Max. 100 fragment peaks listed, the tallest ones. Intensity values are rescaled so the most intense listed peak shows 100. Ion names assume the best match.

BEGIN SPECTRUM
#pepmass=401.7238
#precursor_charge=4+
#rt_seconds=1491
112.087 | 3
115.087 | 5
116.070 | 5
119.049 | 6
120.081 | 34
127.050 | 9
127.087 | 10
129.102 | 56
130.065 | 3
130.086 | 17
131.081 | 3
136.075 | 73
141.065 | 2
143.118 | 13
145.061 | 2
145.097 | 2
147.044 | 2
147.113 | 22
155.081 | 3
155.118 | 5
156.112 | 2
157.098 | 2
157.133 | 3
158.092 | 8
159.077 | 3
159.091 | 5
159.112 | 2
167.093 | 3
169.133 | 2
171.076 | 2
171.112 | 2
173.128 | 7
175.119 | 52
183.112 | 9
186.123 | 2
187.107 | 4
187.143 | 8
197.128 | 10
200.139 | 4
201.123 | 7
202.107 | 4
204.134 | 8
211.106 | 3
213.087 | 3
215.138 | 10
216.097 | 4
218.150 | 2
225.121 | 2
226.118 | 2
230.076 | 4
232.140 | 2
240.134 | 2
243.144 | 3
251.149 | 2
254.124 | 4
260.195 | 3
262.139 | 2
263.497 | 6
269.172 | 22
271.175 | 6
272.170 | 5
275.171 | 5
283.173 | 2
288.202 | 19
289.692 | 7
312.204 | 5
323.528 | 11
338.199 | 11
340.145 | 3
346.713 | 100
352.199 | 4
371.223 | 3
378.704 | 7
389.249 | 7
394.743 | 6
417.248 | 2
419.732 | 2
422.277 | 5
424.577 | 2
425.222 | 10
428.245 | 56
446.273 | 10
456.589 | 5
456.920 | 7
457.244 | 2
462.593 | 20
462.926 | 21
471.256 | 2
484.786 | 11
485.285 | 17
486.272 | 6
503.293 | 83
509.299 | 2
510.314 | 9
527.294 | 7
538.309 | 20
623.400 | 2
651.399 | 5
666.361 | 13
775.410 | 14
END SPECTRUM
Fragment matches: y1 175.119, y2 288.202, y3 389.249, y4 446.273, y5 503.293, y6 666.361, b5 538.309, b6 651.399, y1-NH3 158.092, y2-NH3 271.175, y3-H2O^2+ 186.123, y5-H2O 485.285, y5-NH3 486.272, y5-H2O^2+ 243.144, b2-NH3 211.106, b4-H2O^2+ 232.140, a2 200.139, a5 510.314, a6 623.400, internal GGT 216.097, internal NRPG 425.222, imm(R-NH3) 112.087, imm(Y) 136.075
Peptide call: LNRPGIM[Carbamidomethyl]VYGGTIR, possible or [Carbamidomethyl]-LNRPGIMVYGGTIR, unlikely
Too few site-determining ions to place the modification firmly.
Neutral mass: 1602.866 Da

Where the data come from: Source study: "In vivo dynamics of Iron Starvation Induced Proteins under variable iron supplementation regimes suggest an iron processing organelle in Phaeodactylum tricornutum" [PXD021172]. Organism: Phaeodactylum tricornutum. The sample: material: cells. Proteolysis was carried out with trypsin. Note that the instrument was Q Exactive Plus.